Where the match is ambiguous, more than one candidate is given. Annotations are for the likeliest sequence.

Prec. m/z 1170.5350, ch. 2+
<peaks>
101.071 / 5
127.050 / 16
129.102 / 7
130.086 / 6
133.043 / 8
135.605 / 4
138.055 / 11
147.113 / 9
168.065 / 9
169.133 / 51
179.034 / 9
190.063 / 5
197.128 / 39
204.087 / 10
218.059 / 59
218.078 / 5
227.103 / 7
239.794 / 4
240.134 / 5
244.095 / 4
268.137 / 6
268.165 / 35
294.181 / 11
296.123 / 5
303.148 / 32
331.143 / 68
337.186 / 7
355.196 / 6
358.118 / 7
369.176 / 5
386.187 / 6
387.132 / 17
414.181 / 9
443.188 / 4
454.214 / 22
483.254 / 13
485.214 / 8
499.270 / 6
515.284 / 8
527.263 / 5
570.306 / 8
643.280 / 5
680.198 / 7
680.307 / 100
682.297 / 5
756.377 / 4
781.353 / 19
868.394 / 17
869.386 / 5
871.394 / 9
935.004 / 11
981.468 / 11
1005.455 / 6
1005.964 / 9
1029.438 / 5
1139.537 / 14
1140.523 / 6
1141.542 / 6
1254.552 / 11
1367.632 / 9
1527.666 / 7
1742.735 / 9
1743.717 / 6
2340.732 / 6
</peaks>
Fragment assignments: y(1) +K at 147.113, y(2) +F at 294.181, y(3) +C[Carbamidomethyl] at 454.214, y(5) +PE at 680.307, y(6) +T at 781.353, y(7) +S at 868.394, y(8) +L at 981.468, y(10) +GT at 1139.537, y(11) +D at 1254.552, y(12) +I at 1367.632, y(13) +C[Carbamidomethyl] at 1527.666, y(18) 2+ at 1005.455, b(2) +C[Carbamidomethyl]G at 218.059, b(3) +I at 331.143, b(5) +PV at 527.263, y(1)-H2O at 129.102, y(1)-NH3 at 130.086, a(1) at 133.043, a(2) at 190.063, a(3) at 303.148, a(5) at 499.270, internal PV-CO at 169.133, internal PV at 197.128, internal PE at 227.103, internal GIP at 268.165, internal PVAS at 355.196, internal PEC[Carbamidomethyl] at 387.132, internal PVASQ at 483.254, Imm-Q at 101.071, y(18) 2+ iso1 at 1005.964
Ranked matches: {"C[Carbamidomethyl]GIPVASQC[Carbamidomethyl]IDGTLSTPEC[Carbamidomethyl]FK": "99%"}
PTMs: carbamidomethylation on C1, carbamidomethylation on C9 and carbamidomethylation on C19; Molecular formula: C98H158N26O34S3; Monoisotopic mass: 2339.0596 Da; Explained intensity: 72%; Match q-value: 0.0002; Source protein: Beta-2-glycoprotein 1 (LOC106585643, A0A1S3PIP9); Residues: 309-329; Protein's organism: Salmo salar; Observed mass: 2339.055 Da; Order not shown by the fragments: C1-G2, P4-V5, A6-Q8, G12-T13, P17-E18

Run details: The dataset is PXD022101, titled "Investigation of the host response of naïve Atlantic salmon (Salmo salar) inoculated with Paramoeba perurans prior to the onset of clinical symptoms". The origin of the sample is Salmo salar. Naive Atlantic salmon were challenged with the amoeba Paramoeba perurans, the cause of amoebic gill disease, and gill and serum were sampled from unchallenged controls and at 2, 3, 4, 7, 9, 11 and 14 days post-inoculation (four fish per timepoint). Label-free proteomics compared each timepoint with naive controls to characterise the early host immune response. This deposit holds serum runs only. Sample details: material: blood serum. Cleavage enzyme: trypsin. Tandem mass spectra were obtained on Q Exactive by means of HCD fragmentation.